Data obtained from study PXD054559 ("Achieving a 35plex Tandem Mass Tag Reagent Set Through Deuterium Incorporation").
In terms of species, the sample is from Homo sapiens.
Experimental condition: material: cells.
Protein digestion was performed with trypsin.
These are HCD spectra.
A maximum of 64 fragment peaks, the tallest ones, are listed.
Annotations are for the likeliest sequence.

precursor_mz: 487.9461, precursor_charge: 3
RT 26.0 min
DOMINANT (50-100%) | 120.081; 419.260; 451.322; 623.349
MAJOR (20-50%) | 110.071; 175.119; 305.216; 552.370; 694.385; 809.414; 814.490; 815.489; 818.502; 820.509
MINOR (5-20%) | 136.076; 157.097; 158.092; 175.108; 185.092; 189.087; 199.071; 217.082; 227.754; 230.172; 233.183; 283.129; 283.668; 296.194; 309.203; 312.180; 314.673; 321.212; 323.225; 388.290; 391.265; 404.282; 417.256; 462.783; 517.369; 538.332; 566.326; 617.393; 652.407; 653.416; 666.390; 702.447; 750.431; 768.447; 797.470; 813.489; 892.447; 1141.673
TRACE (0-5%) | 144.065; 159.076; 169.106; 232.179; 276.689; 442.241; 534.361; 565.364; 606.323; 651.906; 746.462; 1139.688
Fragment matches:
451.322 y1 +K[TMTpro]
552.370 y2 +T
276.689 y2(2+)
653.416 y3 +T
768.447 y4 +D
419.260 b1 +[TMTpro]-N
566.326 b2 +F
623.349 b3 +G
694.385 b4 +A
809.414 b5 +D
534.361 y2-18
750.431 y4-18
606.323 b3-17
892.447 b6-18
391.265 a1
538.332 a2
666.390 a4
189.087 int. DT-28
199.071 int. DT-18
217.082 int. DT
120.081 imm F
305.216 tag ion
Candidates, best first:
#1 [TMTpro]-NFGADTTK[TMTpro] - high
Theoretical neutral mass: 1460.8120 Da
Species: Homo sapiens